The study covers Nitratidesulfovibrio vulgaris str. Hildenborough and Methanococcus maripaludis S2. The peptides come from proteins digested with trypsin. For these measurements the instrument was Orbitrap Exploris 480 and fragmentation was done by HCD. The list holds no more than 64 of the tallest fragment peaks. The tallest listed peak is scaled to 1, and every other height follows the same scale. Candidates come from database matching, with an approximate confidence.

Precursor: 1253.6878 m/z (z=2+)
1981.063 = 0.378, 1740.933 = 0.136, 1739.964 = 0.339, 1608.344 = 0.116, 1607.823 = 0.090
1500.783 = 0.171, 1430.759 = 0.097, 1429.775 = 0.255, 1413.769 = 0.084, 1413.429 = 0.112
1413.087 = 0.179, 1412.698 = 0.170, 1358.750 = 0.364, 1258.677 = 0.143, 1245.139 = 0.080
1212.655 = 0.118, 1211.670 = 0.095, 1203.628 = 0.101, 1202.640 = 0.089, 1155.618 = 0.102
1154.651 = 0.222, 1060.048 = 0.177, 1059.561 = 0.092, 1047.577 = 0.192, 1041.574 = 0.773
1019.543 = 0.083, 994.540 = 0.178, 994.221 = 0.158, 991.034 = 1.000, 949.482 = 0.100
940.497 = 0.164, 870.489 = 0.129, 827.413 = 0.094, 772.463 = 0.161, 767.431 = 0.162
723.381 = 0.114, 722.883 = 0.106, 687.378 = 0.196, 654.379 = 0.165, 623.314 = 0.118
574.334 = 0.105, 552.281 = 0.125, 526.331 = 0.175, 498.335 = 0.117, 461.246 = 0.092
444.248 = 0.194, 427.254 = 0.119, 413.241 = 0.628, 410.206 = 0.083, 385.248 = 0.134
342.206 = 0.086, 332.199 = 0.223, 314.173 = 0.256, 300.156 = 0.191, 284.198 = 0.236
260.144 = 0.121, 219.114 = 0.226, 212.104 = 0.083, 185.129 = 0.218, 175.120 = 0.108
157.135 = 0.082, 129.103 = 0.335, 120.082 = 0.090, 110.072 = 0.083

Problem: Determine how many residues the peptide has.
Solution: It has 27 residues.

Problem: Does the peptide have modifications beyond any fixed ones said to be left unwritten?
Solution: No, none.

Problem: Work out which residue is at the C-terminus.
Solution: R, arginine.

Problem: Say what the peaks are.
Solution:
mz,ion
991.034,y22²⁺
1041.574,y11
413.241,b4
1981.063,y22
1358.750,y14
1739.964,y19
314.173,b3
1429.775,y15
1154.651,y12
185.129,b2
1047.577,y23²⁺
300.156,int(AEV)
526.331,b5
767.431,b8
385.248,a4
427.254,int(DVVL)
498.335,a5
175.120,y1
574.334,y6
461.246,y5
120.082,imm(F)
342.206,int(EVL)
410.206,int(PGSPA)
157.135,a2

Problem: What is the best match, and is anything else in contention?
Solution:
* IAEVLPGSPAAAAGFLPGDVVLTAGGR [99%]

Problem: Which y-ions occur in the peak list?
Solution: y1, y5, y6, y11, y12, y14, y15, y19, y22 and y23.

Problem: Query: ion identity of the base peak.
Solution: Ion y22²⁺ is the peak at m/z 991.034: the last 22 residues (PGSPAAAAGFLPGDVVLTAGGR), charge 2+.

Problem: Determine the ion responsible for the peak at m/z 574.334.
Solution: Ion y6 is the peak at m/z 574.334: the last 6 residues (LTAGGR), charge 1+.